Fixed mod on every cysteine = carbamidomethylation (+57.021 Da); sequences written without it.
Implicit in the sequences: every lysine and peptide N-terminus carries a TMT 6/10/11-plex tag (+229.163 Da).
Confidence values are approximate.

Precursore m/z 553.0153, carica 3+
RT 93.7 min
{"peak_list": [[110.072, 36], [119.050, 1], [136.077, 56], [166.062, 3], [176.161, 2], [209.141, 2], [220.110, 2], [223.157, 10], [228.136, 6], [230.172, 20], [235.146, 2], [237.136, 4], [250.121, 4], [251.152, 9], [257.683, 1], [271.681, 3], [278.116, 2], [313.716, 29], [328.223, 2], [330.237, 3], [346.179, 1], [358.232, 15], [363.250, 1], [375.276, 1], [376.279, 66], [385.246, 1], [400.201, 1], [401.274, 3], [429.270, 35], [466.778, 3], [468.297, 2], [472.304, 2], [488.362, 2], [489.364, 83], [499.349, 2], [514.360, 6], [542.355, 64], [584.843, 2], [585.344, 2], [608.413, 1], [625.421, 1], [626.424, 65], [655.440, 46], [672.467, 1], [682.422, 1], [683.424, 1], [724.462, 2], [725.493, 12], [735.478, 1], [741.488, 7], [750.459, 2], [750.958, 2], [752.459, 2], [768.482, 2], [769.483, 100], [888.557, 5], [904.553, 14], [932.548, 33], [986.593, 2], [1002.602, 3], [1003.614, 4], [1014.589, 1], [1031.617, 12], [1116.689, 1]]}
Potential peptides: {"QALLNYVHLK": 0.99}
PTMs: only the fixed ones
Molecular formula: C72[13C]8H131N17[15N]2O18
Intensity explained: 94%
Protein's organism: Desulfitobacterium hafniense
Observed mass: 1656.024 Da
Residues whose order the peaks leave open: none
Peak identities: 769.483 (b5); 489.364 (y2); 376.279 (y1); 626.424 (y3); 542.355 (b3); 136.077 (immonium Y); 655.440 (b4); 110.072 (immonium H); 429.270 (b2); 932.548 (b6); 313.716 (y3²⁺); 230.172 (tag ion); 358.232 (b1); 904.553 (a6); 1031.617 (b7); 725.493 (y4); 223.157 (internal HL-CO); 251.152 (internal HL); 741.488 (a5); 228.136 (internal LN); 514.360 (a3); 888.557 (y5); 237.136 (internal VH); 250.121 (internal NY-CO); 401.274 (a2); 330.237 (a1); 1002.602 (y6); 585.344 (b8²⁺+i); 278.116 (internal NY); 584.843 (b8²⁺); 209.141 (internal VH-CO); 752.459 (b5-NH3); 1014.589 (b7-NH3); 400.201 (internal YVH); 363.250 (y4²⁺); 608.413 (y3-H2O)

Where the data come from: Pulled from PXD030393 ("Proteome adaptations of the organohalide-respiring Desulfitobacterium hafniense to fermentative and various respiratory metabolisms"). The sample was obtained from Desulfitobacterium hafniense DCB-2. Sample details: strain: DCB-2; material: cells; extract: OFF-Gel peptide fraction; fraction: 12. enzyme=trypsin. MS instrument: Orbitrap Fusion Lumos | fragmentation: HCD.